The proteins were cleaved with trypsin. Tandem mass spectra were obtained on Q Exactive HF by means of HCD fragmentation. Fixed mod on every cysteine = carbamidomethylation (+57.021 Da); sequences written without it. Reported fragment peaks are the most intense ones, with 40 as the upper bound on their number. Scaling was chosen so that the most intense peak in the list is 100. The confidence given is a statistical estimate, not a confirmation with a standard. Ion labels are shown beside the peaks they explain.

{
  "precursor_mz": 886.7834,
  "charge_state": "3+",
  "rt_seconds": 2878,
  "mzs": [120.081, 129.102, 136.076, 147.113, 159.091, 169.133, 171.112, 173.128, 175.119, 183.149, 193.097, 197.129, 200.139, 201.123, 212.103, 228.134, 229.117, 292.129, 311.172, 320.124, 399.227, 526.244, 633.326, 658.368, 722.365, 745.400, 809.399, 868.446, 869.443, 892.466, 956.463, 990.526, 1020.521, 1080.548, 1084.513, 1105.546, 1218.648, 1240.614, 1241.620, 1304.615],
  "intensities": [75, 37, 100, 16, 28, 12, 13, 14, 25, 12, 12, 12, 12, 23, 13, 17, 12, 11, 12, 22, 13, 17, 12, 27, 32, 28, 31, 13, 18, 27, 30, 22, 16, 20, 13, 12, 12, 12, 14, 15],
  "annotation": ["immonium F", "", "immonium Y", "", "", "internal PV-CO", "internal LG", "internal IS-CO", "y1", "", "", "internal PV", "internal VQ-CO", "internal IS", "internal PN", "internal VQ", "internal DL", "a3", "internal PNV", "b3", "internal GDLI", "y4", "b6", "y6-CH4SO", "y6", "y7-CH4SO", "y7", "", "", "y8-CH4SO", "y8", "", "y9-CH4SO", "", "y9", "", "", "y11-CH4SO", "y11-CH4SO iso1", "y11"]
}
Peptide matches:
1) FGDLISPNVQLGLGYQFSPVFGM(+15.99)R, 0.60
2) FGDLLSPNVQLGLGYQFSPVFGM(+15.99)R, 0.30